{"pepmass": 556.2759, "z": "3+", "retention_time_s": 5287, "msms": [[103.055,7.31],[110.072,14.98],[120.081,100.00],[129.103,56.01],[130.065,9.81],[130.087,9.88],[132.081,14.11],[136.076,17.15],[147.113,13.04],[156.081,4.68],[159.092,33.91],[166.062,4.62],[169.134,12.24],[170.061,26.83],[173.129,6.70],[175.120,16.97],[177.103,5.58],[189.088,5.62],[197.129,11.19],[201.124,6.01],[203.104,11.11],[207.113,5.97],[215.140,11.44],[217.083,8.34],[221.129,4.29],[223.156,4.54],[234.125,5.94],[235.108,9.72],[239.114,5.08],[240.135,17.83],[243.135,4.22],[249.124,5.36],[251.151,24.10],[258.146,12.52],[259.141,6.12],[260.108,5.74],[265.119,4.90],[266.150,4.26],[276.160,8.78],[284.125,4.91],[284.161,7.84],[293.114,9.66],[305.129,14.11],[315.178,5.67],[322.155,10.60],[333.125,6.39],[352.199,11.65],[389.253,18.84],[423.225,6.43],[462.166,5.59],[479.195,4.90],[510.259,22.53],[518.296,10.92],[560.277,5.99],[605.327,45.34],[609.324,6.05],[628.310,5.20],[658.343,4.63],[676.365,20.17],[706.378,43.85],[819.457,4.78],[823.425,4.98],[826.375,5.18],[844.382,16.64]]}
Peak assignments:
mz,ion
110.072,imm H
120.081,imm F
175.120,y1
223.156,a2
251.151,b2
259.141,y2-17
352.199,b3
389.253,y3
518.296,y4
605.327,y5
628.310,b5
676.365,y6
826.375,b7-18
844.382,b7
Peptide call: LHTFETDFASELTR (0.99)
Modifications: none
Chemical formula: C74H111N19O25
Theoretical neutral mass: 1665.7999 Da
Explained intensity: 36%
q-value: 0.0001
Protein match: Uncharacterized protein (HMPREF9195_00429, A0AA87NTM1)
Order taken from the database: L1-H2, F4-E5, T6-D7, L12-T13

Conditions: Conditions of this sample: organism: Treponema sp. T19; material: cell pellet. Digestion: trypsin. Measurements were performed with Q Exactive as the instrument.